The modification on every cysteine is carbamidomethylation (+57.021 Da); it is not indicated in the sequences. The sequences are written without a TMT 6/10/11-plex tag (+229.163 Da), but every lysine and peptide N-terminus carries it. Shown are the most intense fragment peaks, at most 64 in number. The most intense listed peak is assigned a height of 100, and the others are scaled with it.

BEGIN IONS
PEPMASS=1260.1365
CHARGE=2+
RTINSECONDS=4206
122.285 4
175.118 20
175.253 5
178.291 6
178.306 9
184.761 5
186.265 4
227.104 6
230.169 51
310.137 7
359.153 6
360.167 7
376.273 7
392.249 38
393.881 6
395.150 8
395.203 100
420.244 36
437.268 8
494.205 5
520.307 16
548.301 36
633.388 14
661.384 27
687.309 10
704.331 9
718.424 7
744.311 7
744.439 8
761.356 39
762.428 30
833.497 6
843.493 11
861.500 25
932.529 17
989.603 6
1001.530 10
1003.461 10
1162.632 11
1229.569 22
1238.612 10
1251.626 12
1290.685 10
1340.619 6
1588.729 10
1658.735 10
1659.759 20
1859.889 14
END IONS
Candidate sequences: {"W(+3.99)QLTVATEQPELEGPPDGYR": "probable, 90%"}
PTMs: oxidation to kynurenine on W1 | Chemical formula: C109[13C]4H172N27[15N]O37 | Calculated monoisotopic mass: 2518.2543 Da | Bond coverage: 12 of 19 | Protein: Nucleolar RNA helicase 2 (Ddx21, Q9JIK5) | Taxon: Mus musculus
Matched peaks:
175.118 y1
395.203 y3
704.331 y6
761.356 y7
1229.569 y11
1658.735 y15
420.244 b1
548.301 b2
661.384 b3
762.428 b4
861.500 b5
932.529 b6
1162.632 b8
1290.685 b9
687.309 y6-NH3
1340.619 y12-NH3
843.493 b5-H2O
392.249 a1
520.307 a2
633.388 a3
1251.626 prec-NH3^2
227.104 internal PE
310.137 internal PPD
359.153 internal TEQ
230.169 cleaved tag

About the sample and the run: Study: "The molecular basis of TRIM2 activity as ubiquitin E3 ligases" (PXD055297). Species listed for the study: Homo sapiens and Mus musculus. The sample: method: TMT isobaric labelling, high pH reversed-phase fractionation, nanoLC-MS/MS DDA; fraction: fraction 11. The peptides result from digestion with trypsin. For these spectra the fragmentation method was HCD.